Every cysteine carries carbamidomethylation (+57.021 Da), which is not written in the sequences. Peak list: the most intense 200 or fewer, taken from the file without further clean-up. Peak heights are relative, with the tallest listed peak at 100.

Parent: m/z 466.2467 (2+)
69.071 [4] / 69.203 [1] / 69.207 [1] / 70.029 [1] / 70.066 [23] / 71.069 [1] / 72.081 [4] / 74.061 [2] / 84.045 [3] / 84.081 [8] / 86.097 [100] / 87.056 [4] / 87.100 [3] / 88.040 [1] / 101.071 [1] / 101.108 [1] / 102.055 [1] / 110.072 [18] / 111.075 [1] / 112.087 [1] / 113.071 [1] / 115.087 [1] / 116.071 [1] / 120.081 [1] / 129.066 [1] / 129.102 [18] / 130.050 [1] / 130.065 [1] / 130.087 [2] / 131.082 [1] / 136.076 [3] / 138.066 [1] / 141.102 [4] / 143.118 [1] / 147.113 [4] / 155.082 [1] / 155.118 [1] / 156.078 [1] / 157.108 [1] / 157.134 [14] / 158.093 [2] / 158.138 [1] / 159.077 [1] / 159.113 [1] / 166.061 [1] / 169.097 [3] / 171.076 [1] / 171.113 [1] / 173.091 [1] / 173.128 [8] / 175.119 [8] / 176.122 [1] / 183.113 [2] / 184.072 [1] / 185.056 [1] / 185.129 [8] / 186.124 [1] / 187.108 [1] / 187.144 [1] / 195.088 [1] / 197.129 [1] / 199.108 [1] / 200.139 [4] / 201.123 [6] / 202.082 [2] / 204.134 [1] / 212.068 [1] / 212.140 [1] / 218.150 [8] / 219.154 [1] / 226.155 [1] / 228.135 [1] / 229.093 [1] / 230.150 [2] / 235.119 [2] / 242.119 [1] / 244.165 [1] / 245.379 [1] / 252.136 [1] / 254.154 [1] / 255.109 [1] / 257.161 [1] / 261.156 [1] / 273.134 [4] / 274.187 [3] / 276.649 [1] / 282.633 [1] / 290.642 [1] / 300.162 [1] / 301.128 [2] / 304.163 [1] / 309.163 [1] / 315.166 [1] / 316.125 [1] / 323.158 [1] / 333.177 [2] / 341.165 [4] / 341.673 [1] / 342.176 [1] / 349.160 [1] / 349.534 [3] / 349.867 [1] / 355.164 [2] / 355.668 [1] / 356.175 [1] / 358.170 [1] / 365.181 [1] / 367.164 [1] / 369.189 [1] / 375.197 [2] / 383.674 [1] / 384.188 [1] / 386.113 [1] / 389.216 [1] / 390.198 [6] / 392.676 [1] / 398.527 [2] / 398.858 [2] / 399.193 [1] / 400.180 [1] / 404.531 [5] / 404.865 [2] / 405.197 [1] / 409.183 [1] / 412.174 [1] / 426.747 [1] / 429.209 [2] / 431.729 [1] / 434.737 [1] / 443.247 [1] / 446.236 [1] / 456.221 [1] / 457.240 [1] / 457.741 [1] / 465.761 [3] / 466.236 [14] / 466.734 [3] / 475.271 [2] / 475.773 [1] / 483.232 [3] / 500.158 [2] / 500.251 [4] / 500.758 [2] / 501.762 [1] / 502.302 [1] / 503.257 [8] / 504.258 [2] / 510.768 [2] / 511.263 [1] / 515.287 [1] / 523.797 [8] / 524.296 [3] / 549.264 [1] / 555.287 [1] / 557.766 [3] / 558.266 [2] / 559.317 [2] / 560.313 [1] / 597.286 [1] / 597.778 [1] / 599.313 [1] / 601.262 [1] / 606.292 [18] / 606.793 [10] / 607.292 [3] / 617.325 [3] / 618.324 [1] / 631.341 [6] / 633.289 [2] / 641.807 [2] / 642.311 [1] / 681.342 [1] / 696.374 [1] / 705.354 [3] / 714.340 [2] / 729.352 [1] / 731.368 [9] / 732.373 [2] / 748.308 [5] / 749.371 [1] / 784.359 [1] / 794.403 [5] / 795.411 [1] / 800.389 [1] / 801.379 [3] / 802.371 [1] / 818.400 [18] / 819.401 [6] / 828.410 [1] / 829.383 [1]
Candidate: ISNNLGDAK, 99%
Modified residues: none
Elemental formula: C38H66N12O15
Calculated mass: 930.4771 Da
Mass error: +1.9 ppm
Bonds covered: 8 of 8
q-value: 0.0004
Neutral mass: 930.479 Da
Assignments: 147.113 -> y(1)+, 218.150 -> y(2)+, 333.177 -> y(3)+, 390.198 -> y(4)+, 617.325 -> y(6)+, 309.163 -> y(6)++, 731.368 -> y(7)+, 818.400 -> y(8)+, 201.123 -> b(2)+, 315.166 -> b(3)+, 429.209 -> b(4)+, 599.313 -> b(6)+, 714.340 -> b(7)+, 129.102 -> y(1)-H2O+, 130.087 -> y(1)-NH3+, 200.139 -> y(2)-H2O+, 300.162 -> y(6)-H2O++, 800.389 -> y(8)-H2O+, 801.379 -> y(8)-NH3+, 183.113 -> b(2)-H2O+, 173.128 -> a(2)+, 457.240 -> p-H2O++, 316.125 -> internal SNN, 342.176 -> internal NNL, 400.180 -> internal NLGD, 84.081 -> immonium K-NH3, 86.097 -> immonium L/I, 87.056 -> immonium N, 88.040 -> immonium D, 101.108 -> immonium K, 87.100 -> immonium L/I M+1, 219.154 -> y(2)+ M+1, 457.741 -> p-H2O++ M+1, 618.324 -> y(6)+ M+1, 732.373 -> y(7)+ M+1, 819.401 -> y(8)+ M+1
Probably co-isolated: LAPDRNPEGAAER (3+, m/z 465.90): 175.119 -> y(1)+, 185.129 -> b(2)+, 304.163 -> y(2)+, 375.197 -> y(3)+, 446.236 -> y(4)+, 503.257 -> y(5)+, 729.352 -> y(7)+

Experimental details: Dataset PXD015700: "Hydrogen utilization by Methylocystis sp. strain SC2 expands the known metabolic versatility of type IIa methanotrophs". Sampled organism(s): Methylocystis hydrogenophila. Experimental condition: strain: SC2; material: cells. The peptides come from proteins digested with trypsin. The measurements were made on Q Exactive.